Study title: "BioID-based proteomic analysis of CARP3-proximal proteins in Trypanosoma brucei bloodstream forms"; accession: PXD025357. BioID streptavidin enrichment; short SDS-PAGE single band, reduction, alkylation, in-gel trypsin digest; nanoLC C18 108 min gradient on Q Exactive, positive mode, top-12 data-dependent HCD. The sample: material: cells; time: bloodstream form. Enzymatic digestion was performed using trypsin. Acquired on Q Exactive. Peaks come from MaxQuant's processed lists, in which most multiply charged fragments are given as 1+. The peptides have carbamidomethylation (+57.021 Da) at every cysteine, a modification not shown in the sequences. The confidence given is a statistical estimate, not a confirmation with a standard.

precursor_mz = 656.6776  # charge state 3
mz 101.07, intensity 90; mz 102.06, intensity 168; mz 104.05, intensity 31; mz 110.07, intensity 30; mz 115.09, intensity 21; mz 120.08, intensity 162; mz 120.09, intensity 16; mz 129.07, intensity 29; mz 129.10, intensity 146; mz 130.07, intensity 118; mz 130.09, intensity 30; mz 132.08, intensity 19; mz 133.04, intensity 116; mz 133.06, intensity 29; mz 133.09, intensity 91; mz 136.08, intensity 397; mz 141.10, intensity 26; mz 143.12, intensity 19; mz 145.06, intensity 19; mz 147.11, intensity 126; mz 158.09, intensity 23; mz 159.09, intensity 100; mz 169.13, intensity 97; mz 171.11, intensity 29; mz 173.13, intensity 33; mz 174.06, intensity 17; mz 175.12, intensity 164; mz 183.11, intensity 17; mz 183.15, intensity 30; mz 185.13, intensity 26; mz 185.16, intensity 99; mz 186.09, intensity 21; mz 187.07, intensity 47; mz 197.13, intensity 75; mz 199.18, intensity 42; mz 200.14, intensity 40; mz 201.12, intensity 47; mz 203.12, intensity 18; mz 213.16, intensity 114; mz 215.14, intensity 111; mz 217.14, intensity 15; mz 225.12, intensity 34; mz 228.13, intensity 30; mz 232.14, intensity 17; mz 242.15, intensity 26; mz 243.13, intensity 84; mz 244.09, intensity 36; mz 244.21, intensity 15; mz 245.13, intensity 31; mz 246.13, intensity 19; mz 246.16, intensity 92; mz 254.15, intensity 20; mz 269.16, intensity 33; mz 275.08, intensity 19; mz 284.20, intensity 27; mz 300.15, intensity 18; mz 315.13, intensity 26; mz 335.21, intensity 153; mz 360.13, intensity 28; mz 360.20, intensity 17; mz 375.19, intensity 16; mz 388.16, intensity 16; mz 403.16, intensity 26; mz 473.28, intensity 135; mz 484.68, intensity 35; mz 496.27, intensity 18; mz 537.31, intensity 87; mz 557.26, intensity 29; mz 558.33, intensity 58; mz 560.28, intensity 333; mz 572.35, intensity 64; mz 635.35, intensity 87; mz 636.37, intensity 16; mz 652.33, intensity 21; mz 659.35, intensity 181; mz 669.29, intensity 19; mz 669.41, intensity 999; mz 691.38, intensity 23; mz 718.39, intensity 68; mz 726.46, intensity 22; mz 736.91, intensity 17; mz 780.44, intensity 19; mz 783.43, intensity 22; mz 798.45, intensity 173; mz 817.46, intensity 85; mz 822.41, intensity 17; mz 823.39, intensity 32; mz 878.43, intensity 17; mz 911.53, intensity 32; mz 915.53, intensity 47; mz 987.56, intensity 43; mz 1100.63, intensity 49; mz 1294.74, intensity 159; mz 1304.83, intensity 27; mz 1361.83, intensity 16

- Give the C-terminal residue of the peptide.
  Arginine, written R.

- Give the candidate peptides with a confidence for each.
  EIADQILNCLEPVLQGR, 99%

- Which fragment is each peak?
  101.07 [Imm-Q], 102.06 [a1], 133.04 [Imm-C(cam)], 158.09 [y1-NH3], 175.12 [y1], 215.14 [a2], 225.12 [b2-H2O], 232.14 [y2], 243.13 [b2], 315.13 [internal ADQ], 335.21 [y6++], 360.20 [y3], 473.28 [y4], 557.26 [b5], 572.35 [y5], 652.33 [b6-H2O], 669.41 [y6], 780.44 [y7-H2O], 783.43 [b7], 798.45 [y7], 911.53 [y8]